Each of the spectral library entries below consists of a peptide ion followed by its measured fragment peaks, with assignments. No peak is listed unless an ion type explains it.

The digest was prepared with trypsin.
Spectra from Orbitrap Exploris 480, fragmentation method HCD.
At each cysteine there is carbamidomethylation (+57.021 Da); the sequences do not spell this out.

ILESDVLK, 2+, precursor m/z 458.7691
129.10  17 (y1-H2O),
130.09  9 (y1-NH3),
147.11  25 (y1),
185.16  3 (VL-CO internal),
187.11  41 (DV-CO internal),
199.18  98 (a2),
203.07  2 (SD internal),
213.16  3 (VL internal),
215.10  7 (DV internal),
215.14  8 (LE-CO internal),
227.17  21 (b2),
242.19  5 (y2-H2O),
243.13  13 (LE internal),
260.20  36 (y2),
302.13  18 (SDV internal),
314.10  13 (ESD-H2O internal),
332.11  29 (ESD internal),
359.26  16 (y3),
415.22  5 (SDVL internal),
431.17  26 (ESDV internal),
445.19  17 (LESD internal),
474.29  8 (y4),
558.27  2 (b5),
561.32  33 (y5),
639.34  2 (b6-H2O),
657.35  3 (b6),
672.35  19 (y6-H2O),
690.36  100 (y6),
803.45  75 (y7)
Probability: 99%